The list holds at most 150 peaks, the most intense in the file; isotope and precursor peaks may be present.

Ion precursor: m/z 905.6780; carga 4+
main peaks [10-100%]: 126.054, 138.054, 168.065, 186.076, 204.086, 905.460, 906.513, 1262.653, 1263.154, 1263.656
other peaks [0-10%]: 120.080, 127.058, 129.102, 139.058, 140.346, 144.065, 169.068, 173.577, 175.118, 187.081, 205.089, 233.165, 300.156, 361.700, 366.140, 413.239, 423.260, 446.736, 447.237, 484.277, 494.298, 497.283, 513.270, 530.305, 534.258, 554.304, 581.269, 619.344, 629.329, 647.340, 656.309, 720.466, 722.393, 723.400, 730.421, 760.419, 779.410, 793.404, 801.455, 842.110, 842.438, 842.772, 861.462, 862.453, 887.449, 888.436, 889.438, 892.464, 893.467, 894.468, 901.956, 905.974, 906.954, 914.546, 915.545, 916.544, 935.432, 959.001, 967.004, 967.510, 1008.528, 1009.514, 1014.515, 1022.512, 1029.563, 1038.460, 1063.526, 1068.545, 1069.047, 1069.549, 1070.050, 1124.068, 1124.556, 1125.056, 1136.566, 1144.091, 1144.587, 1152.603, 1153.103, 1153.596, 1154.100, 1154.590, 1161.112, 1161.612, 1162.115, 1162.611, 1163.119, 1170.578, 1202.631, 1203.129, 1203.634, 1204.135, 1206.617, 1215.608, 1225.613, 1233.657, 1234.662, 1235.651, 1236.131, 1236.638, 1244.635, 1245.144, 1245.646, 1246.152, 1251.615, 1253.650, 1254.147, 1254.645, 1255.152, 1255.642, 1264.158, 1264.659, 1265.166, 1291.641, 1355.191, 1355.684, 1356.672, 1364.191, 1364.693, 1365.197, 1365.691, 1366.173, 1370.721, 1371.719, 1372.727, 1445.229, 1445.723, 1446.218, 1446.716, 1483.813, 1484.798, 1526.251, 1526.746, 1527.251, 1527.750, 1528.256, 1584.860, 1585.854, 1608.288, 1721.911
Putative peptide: LFQPN(+1298.48)HTIHGFDLASINIQR (0.90)
Modified residues: an N-glycan of composition HexNAc4Hex3 on N5; Chemical formula: C155H243N35O64; Calculated monoisotopic mass: 3618.6836 Da; Mass error: -0.2 ppm; Cleavages seen: 12 of 19; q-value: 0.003; Protein's organism: Mus musculus; Order taken from the database: L1-Q3, P4-N5, G10-F11, S15-I16, N17-Q19
Ion assignments:
F immonium	120.080
HexNAc fragment	138.054
HexNAc fragment 13C	139.058
HexNAc fragment	144.065
HexNAc-2H2O	168.065
HexNAc-2H2O 13C	169.068
y1	175.118
HexNAc-H2O	186.076
HexNAc-H2O 13C	187.081
HexNAc	204.086
HexNAc 13C	205.089
a2	233.165
internal DLA	300.156
HexHexNAc	366.140
y4-NH3	513.270
y4	530.305
y6	730.421
y7	801.455
Y1^3+	842.110
Y1^3+ 13C	842.438
Y1^3+ 13C2	842.772
y15^2+	861.462
b16-H2O^2+	887.449
y8	914.546
y8 13C	915.545
y8 13C2	916.544
y17^2+	967.004
y17^2+ 13C	967.510
y18-NH3^2+	1022.512
y9	1029.563
Y0^2+	1161.112
Y0^2+ 13C	1161.612
Y0^2+ 13C2	1162.115
Y0^2+ 13C3	1162.611
y11	1233.657
y11 13C	1234.662
Y1^2+	1262.653
Y1^2+ 13C	1263.154
Y1^2+ 13C2	1263.656
Y1^2+ 13C3	1264.158
Y2^2+	1364.191
Y2^2+ 13C	1364.693
Y2^2+ 13C2	1365.197
Y2^2+ 13C3	1365.691
y12	1370.721
y12 13C	1371.719
y12 13C2	1372.727
Y3^2+	1445.229
Y3^2+ 13C	1445.723
Y3^2+ 13C2	1446.218
Y3^2+ 13C3	1446.716
y13	1483.813
Y4^2+	1526.251
Y4^2+ 13C	1526.746
Y4^2+ 13C2	1527.251
Y4^2+ 13C3	1527.750
y14	1584.860
y14 13C	1585.854
y15	1721.911

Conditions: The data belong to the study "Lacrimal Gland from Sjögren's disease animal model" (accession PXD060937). The sample was sourced from Mus musculus. Sample conditions: material: lacrimal gland; strain: NOR/LtJ (NOD-derived); health: Sjögren's disease model (dry eye); time: 38 weeks of age; extract: urea lysate, S-Trap tryptic digest. Digestion of the proteins employed trypsin. Instrument: Orbitrap Fusion ETD, HCD.